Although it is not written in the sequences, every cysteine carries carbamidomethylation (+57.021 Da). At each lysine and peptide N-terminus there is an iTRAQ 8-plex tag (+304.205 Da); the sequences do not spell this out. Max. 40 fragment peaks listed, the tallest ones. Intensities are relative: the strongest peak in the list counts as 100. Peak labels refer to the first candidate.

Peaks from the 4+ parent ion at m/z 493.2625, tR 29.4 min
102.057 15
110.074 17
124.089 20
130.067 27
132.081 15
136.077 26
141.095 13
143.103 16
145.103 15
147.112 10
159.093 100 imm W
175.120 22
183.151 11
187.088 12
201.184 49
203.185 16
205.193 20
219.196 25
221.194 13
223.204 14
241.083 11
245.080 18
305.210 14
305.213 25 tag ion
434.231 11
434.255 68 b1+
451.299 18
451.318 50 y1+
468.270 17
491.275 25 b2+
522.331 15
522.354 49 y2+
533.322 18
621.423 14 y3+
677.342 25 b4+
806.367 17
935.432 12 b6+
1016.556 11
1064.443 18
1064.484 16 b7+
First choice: EGADEEEWVVAK
Estimated confidence: 0.99
PTMs: only the fixed ones; Share of listed intensity explained: 42%; Cleavages seen: 8 of 11; Protein's organism: Felis catus; Precursor neutral mass: 1969.021 Da

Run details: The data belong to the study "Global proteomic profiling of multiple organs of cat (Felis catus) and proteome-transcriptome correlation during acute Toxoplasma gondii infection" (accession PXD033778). The sample material stems from Felis catus. Experimental condition: time: 7 days post-infection. Enzymatic digestion was performed using trypsin. The mass spectrometer used for acquisition was TripleTOF 5600.